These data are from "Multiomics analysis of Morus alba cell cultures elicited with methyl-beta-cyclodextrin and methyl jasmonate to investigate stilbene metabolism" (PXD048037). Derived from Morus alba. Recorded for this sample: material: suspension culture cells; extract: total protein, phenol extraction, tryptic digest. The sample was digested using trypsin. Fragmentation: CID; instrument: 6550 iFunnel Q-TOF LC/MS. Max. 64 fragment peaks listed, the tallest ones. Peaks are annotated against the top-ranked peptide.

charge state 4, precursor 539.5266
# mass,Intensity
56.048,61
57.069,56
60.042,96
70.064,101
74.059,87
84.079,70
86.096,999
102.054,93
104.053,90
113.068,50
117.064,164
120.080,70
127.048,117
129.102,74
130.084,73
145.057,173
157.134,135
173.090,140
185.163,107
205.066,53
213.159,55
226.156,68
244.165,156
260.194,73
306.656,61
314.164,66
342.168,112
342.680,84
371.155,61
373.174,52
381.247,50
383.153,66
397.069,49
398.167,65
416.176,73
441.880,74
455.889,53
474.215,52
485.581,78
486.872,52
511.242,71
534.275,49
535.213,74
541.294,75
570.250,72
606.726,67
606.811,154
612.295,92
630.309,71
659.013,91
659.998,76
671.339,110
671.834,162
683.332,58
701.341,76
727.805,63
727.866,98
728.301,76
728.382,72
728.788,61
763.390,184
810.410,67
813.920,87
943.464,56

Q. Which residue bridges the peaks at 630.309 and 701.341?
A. gap=71.032; residue=alanine (A); residue mass=71.037

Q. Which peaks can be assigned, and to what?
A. {"74.059": "y1^2", "84.079": "imm K-17", "86.096": "imm L/I", "102.054": "imm E", "104.053": "imm M", "117.064": "a2", "120.080": "imm F", "127.048": "b2-18", "129.102": "y1-18", "130.084": "y1-17", "145.057": "b2", "173.090": "TA internal", "260.194": "y2", "398.167": "b5-18", "416.176": "b5", "485.581": "y12^3", "511.242": "b6-18", "541.294": "y9^2", "606.811": "y10^2", "612.295": "b7-18", "630.309": "b7", "671.339": "y11^2", "671.834": "y11^2 isotope", "683.332": "b8-18", "701.341": "b8", "727.866": "y12^2", "763.390": "y13^2", "810.410": "y6", "813.920": "y14^2", "943.464": "b10"}

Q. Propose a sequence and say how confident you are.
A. GSEAALTAIEMASLFEHHLK
Match probability: 99%
Also possible: none

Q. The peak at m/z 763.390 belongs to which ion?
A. Ion: y13^2. m/z: 763.390. Corresponds to the last 13 residues (AIEMASLFEHHLK), charge 2+.